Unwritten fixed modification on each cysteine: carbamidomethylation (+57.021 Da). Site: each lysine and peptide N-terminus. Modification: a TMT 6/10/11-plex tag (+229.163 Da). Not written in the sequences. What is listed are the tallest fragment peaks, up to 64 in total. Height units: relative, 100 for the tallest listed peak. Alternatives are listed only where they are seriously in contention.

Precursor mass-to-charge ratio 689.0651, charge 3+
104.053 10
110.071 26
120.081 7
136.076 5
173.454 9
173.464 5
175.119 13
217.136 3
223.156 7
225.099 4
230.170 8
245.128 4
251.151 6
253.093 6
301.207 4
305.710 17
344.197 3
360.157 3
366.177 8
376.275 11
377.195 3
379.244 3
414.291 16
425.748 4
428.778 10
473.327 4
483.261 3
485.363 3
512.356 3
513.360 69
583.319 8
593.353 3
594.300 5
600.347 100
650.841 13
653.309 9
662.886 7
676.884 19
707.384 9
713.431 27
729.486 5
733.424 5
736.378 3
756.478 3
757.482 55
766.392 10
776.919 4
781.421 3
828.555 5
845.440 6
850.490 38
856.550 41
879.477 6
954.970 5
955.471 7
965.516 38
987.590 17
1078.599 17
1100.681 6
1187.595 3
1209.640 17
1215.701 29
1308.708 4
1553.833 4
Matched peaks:
- y5, 600.347
- b3, 513.360
- b5, 757.482
- b6, 856.550
- y8, 965.516
- y7, 850.490
- b9, 1215.701
- y6, 713.431
- imm(H), 110.071
- b10++, 676.884
- b7, 987.590
- y9, 1078.599
- y10, 1209.640
- b2, 414.291
- y1, 175.119
- imm(M), 104.053
- IDH internal, 366.177
- y5-NH3, 583.319
- tag ion, 230.170
- HI-CO internal, 223.156
- imm(F), 120.081
- b8, 1100.681
- HI internal, 251.151
- DH internal, 253.093
- b11++, 733.424
- a5, 729.486
- a6, 828.555
- y7++, 425.748
- PF internal, 245.128
- DH-CO internal, 225.099
- y13++, 776.919
- y11, 1308.708
- b1, 301.207
- PF-CO internal, 217.136
- MID internal, 360.157
- a3, 485.363
- VPF internal, 344.197
- y8++, 483.261
Best candidate: ALVPFVMIDHIPNTIR
P(correct): 0.99
Modified residues: only the fixed ones
Chemical formula: C93[13C]4H158N23[15N]O23S
Calculated monoisotopic mass: 2064.1757 Da
Intensity explained: 79%
Bond coverage: 11 of 15
Precursor neutral mass: 2064.173 Da
Order not shown by the fragments: P4-F5, P12-I15
Probably mixed in: DRPMEESLLLFEAMR/3 at m/z 689.36, with y3 377.195, y5 653.309, y6 766.392, y7 879.477, b8 1187.595

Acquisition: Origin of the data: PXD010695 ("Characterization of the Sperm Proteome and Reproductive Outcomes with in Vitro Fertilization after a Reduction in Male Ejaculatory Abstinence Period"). Species: Homo sapiens. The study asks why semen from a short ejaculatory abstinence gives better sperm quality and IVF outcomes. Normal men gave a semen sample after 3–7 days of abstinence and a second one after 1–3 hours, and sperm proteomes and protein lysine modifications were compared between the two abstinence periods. Conditions of this sample: material: sperm from semen; clinical group: normal. The proteins were cleaved with trypsin. Fragmentation: HCD; instrument: Orbitrap Fusion.